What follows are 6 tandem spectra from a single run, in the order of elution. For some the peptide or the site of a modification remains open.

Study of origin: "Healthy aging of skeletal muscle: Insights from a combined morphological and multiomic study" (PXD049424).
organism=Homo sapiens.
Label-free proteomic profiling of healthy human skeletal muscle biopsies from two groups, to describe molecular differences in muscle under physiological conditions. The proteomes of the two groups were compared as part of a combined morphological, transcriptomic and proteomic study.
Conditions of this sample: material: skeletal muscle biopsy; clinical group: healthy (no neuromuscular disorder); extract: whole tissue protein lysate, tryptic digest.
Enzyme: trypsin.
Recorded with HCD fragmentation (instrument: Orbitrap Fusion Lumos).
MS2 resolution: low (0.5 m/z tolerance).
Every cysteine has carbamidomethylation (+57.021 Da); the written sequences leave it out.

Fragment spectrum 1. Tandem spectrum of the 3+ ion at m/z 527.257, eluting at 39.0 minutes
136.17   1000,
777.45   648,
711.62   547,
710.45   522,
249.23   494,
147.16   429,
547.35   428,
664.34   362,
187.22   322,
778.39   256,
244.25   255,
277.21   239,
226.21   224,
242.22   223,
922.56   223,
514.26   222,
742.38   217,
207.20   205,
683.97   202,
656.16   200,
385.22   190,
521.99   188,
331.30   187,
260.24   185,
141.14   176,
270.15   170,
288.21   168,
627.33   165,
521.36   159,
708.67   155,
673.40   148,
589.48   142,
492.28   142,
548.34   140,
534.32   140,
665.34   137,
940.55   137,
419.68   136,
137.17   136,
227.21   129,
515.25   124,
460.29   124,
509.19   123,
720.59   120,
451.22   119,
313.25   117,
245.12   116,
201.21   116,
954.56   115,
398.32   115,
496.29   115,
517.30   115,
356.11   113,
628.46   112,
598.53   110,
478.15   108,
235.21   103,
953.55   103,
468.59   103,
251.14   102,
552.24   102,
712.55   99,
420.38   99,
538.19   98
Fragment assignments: y1 147.16; y2 260.24; y3 331.30; y4 460.29; y5 547.35; y6 710.45; y8 953.55; y10 2+ 598.53; y12 2+ 711.62; b3 288.21; b4 385.22; b5 514.26; b6 627.33; b7 742.38; b9 2+ 517.30; y2-H2O 242.22; y3-H2O 313.25; b2-H2O 141.14; b3-H2O 270.15; parent-H2O 3+ 521.36; immonium Y 136.17; y5 M+1 548.34
Likeliest peptide: GTED(-h2o)ELDKYSEALK
Assignment confidence: 40%
Alternative assignments: GT(-h2o)EDELDKYSEALK, 20%; GTEDE(-h2o)LDKYSEALK, 10%; GTE(-h2o)DELDKYSEALK, 10%
Same sequence; the site is what is uncertain.

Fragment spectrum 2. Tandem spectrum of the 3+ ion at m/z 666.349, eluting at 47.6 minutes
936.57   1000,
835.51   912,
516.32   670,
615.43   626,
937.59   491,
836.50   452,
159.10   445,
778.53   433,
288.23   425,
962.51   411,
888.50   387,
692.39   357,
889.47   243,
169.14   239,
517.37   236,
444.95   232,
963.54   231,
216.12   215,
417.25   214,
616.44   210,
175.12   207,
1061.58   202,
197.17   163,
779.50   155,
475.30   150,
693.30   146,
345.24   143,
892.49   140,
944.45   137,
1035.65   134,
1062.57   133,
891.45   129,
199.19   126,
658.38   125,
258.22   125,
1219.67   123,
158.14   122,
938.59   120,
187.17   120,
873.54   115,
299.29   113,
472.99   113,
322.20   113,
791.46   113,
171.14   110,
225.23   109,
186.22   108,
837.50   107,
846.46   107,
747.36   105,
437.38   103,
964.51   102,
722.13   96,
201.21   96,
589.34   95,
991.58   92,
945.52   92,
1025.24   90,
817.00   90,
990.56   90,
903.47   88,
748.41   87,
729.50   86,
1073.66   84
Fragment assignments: y1 175.12; y2 288.23; y3 417.25; y4 516.32; y5 615.43; y6 778.53; y7 835.51; y8 936.57; y9 1035.65; b2 216.12; b7 747.36; b9 891.45; b10 962.51; b11 1061.58; b13 1219.67; y1-NH3 158.14; b2-NH3 199.19; b9-H2O 2+ 437.38; b10-H2O 944.45; b10-H2O 2+ 472.99; b17-H2O 2+ 846.46; y4 M+1 517.37; y5 M+1 616.44; y6 M+1 779.50; y7 M+1 836.50; y8 M+1 937.59; b10-H2O M+1 945.52; b10 M+1 963.54; b11 M+1 1062.57
Likeliest peptide: SKPVYDGGSAVTGYVVEIR
Assignment confidence: 99%
Alternative assignments: none
Explained intensity: 62%
Cleavages seen: 12 of 18
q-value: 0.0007
Peptide ends: one end was not made by the enzyme
Order not shown by the fragments: S1-K2, P3-G7, G8-S9

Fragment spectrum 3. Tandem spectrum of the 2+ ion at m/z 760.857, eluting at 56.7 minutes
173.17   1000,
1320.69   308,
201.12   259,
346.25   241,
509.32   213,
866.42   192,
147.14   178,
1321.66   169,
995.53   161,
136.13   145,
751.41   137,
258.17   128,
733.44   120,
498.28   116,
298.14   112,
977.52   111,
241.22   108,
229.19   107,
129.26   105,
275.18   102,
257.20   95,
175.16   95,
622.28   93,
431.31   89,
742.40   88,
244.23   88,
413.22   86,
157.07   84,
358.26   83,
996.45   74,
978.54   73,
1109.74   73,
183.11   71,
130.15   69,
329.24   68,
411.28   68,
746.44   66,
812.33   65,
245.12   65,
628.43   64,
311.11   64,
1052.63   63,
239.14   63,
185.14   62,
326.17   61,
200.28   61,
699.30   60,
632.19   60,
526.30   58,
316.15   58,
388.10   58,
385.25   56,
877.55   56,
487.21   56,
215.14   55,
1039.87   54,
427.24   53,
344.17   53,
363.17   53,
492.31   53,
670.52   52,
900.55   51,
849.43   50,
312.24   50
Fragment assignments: y1 147.14; y2 275.18; y3 346.25; y4 509.32; y5 622.28; y6 751.41; y7 866.42; y8 995.53; y11 1320.69; b2 201.12; b3 316.15; b4 413.22; b5 526.30; y2-H2O 257.20; y2-NH3 258.17; y3-NH3 329.24; y4-NH3 492.31; y6-H2O 733.44; y7-NH3 849.43; y8-H2O 977.52; b2-H2O 183.11; b3-H2O 298.14; a2 173.17; a4 385.25; a5 or y8 2+ 498.28; immonium Y 136.13; y8 M+1 996.45; y11 M+1 1321.66
Likeliest peptide: SIDD(-h2o)LEDELYAQK
Assignment confidence: 60%
Alternative assignments: SID(-h2o)DLEDELYAQK, 15%
Same sequence; the site is what is uncertain.

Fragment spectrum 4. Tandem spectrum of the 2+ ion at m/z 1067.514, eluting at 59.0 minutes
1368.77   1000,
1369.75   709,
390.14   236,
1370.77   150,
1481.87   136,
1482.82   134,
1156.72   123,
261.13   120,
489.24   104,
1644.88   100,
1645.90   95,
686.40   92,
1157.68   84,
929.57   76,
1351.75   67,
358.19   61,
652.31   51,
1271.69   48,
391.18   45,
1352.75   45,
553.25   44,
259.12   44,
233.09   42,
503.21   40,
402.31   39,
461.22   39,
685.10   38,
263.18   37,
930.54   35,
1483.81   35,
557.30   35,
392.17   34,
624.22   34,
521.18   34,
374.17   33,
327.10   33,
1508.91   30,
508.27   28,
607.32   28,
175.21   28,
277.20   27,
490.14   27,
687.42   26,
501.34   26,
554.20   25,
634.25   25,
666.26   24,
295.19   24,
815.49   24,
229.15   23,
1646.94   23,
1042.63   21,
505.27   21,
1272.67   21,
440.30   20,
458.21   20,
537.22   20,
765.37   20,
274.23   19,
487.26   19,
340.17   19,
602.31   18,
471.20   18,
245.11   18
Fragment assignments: y1 175.21; y2 274.23; y3 402.31; y4 501.34; y6 686.40; y7 815.49; y8 929.57; y9 1042.63; y10 1157.68; y12 1369.75; y13 1482.82; y14 1645.90; b2 261.13; b3 390.14; b4 489.24; b5 652.31; b6 765.37; y12-H2O 1351.75; b4-H2O 471.20; b5-H2O 634.25; a2 233.09; a4 461.22; b3 M+1 391.18; b4 M+1 490.14; y6 M+1 687.42; y8 M+1 930.54; y12 M+1 1370.77; y13 M+1 1483.81; y14 M+1 1646.94
Likeliest peptide: MEEVYLPDN(deam)INEGQVQVR
Assignment confidence: 65%
Alternative assignments: MEEVYLPDNINEGQVQVR with an M+1 precursor, 20%; MEEVYLPDNIN(deam)EGQVQVR, 5%

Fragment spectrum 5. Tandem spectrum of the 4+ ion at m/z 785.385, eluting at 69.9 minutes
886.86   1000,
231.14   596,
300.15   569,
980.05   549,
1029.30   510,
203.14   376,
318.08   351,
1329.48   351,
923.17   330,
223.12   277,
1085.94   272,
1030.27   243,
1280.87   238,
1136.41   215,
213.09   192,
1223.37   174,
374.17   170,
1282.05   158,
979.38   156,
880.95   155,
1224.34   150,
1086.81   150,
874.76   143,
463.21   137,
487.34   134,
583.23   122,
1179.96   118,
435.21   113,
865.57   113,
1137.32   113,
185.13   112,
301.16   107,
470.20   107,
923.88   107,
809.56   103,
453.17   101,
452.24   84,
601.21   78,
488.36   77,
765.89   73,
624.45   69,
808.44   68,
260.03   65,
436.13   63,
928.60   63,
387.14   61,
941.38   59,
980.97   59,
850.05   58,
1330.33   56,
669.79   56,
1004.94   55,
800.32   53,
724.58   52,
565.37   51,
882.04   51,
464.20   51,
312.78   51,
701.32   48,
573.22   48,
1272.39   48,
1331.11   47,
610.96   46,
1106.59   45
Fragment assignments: y2 260.03; y3 374.17; y4 487.34; y5 624.45; y5 2+ 312.78; y10 2+ 573.22; y14 2+ 809.56; y16 2+ 923.17; y17 2+ 980.05; y18 2+ 1029.30; y19 2+ 1085.94; y19 3+ 724.58; y20 2+ 1136.41; y21 2+ 1179.96; y22 2+ 1223.37; y24 2+ 1329.48; y24 3+ 886.86; y25 3+ 941.38; b2 231.14; b3 318.08; y4-NH3 470.20; b2-H2O 213.09; b3-H2O 300.15; b4-H2O 463.21; a2 203.14; a4 453.17; b4-H2O M+1 464.20
Likeliest peptide: TESYPDSSTLVIDIAER(cit)DDSGVYHINLK
Assignment confidence: 35%
Alternative assignments: TESYPDSSTLVIDIAERDDSGVYHINLK with an M+1 precursor, 25%
Either deamidation, or the instrument picked a heavier isotope.

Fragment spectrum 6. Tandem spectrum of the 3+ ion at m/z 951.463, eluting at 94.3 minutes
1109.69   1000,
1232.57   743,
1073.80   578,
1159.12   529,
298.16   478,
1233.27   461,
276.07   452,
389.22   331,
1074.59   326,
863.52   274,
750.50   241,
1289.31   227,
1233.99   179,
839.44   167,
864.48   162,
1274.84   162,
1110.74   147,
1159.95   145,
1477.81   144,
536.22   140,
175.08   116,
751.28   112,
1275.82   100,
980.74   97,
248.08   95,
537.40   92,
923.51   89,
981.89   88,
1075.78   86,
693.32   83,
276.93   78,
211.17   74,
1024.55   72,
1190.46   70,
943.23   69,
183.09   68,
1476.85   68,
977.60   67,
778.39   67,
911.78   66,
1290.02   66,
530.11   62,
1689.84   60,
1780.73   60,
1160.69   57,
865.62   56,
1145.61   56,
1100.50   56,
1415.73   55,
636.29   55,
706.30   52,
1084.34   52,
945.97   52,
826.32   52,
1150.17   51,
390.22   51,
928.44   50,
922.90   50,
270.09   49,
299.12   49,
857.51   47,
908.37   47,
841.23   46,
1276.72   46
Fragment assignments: nothing assigned
Likeliest peptide: no confident match